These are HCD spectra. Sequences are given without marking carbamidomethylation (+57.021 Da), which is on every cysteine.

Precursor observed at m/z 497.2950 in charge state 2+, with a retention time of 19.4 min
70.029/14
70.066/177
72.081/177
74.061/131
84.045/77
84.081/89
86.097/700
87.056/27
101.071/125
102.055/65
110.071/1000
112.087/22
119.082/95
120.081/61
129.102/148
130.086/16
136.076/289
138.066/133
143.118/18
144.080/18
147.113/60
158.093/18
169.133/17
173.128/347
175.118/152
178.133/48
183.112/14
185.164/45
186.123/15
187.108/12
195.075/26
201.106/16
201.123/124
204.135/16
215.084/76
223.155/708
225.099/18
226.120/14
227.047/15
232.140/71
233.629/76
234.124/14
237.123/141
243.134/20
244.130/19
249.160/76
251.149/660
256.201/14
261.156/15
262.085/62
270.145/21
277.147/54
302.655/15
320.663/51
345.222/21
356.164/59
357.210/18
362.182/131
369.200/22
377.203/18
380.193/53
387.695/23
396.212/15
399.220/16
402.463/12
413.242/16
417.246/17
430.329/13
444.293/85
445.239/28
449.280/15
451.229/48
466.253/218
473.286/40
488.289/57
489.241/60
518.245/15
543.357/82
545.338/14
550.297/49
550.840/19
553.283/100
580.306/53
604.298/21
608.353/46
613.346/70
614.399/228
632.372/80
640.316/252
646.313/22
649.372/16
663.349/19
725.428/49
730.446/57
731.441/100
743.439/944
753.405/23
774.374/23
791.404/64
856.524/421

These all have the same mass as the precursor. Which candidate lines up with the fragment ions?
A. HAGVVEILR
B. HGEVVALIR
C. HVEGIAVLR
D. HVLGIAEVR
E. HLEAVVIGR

E, which is HLEAVVIGR. Compare the matched b and y ions: 2 for A, 2 for B, 2 for C, 2 for D and 14 for E.

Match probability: 99%
Fragment matches: 175.118 -> y1, 232.140 -> y2, 345.222 -> y3, 444.293 -> y4, 543.357 -> y5, 614.399 -> y6, 743.439 -> y7, 856.524 -> y8, 251.149 -> b2, 380.193 -> b3, 451.229 -> b4, 226.120 -> b4^2, 550.297 -> b5, 649.372 -> b6, 158.093 -> y1-NH3, 725.428 -> y7-H2O, 362.182 -> b3-H2O, 223.155 -> a2, 488.289 -> parent-H2O^2, 243.134 -> LE internal, 399.220 -> EAVV internal, 72.081 -> imm. V, 84.045 -> imm. E-H2O, 86.097 -> imm. L/I, 102.055 -> imm. E, 110.071 -> imm. H, 112.087 -> imm. R-NH3